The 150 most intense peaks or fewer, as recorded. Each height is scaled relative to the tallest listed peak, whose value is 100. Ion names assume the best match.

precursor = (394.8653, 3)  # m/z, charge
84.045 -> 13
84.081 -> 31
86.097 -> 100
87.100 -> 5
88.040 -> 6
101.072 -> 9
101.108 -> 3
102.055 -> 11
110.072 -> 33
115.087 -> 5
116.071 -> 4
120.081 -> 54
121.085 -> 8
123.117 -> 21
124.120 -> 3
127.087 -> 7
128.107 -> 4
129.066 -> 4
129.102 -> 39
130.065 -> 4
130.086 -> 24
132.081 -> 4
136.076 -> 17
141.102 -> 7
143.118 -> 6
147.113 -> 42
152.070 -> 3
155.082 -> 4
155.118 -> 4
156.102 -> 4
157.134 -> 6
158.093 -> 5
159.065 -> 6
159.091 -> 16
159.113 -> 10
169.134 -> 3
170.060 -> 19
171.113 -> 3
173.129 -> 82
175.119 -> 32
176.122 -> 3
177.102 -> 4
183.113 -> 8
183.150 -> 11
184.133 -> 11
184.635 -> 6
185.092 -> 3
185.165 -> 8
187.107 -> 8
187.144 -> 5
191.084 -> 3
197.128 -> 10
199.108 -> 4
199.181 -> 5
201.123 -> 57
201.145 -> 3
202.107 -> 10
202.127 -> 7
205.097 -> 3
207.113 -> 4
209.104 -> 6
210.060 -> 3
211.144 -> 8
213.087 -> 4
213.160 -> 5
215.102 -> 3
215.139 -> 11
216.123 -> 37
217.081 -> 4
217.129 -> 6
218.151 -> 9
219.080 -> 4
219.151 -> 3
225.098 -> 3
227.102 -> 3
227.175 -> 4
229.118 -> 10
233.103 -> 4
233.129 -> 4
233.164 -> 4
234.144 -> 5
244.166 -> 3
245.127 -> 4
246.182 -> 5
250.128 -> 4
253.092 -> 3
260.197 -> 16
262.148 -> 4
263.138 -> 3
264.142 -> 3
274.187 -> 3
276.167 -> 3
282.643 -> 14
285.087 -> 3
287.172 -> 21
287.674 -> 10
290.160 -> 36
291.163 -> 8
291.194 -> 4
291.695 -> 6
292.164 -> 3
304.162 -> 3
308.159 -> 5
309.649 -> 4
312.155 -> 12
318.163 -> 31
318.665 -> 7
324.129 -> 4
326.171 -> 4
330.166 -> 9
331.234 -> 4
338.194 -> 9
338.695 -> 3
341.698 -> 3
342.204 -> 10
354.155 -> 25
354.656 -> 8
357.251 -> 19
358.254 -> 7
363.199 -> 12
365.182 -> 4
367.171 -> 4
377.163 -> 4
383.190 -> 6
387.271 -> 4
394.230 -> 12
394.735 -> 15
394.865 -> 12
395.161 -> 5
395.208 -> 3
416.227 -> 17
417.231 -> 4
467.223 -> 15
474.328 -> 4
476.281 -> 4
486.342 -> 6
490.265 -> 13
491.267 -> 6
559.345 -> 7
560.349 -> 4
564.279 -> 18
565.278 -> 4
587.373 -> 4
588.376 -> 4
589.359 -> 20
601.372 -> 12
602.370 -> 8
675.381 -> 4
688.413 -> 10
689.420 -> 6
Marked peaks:
ion	m/z
imm(E-H2O)	84.045
imm(L/I)	86.097
imm(L/I)+i	87.100
a1	102.055
imm(F)	120.081
imm(F)+i	121.085
imm(Y)	136.076
y1-NH3	158.093
y1	175.119
y1+i	176.122
a2	215.139
y4²⁺	282.643
y2	304.162
y5-NH3²⁺	309.649
y5²⁺	318.163
y5²⁺+i	318.665
b3-H2O	326.171
b4-H2O	383.190
parent³⁺	394.865
y3	467.223
y4	564.279
y4+i	565.278
Candidate: EITGFAPYER, very likely
Modifications: none
Calculated mass: 1181.5717 Da
Cleavages seen: 5 of 9
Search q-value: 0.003
Species: Caenorhabditis elegans

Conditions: Species listed for the study: Caenorhabditis elegans and Homo sapiens. The digestion used trypsin. The mass spectrometer used was Q Exactive HF, with HCD as the fragmentation method.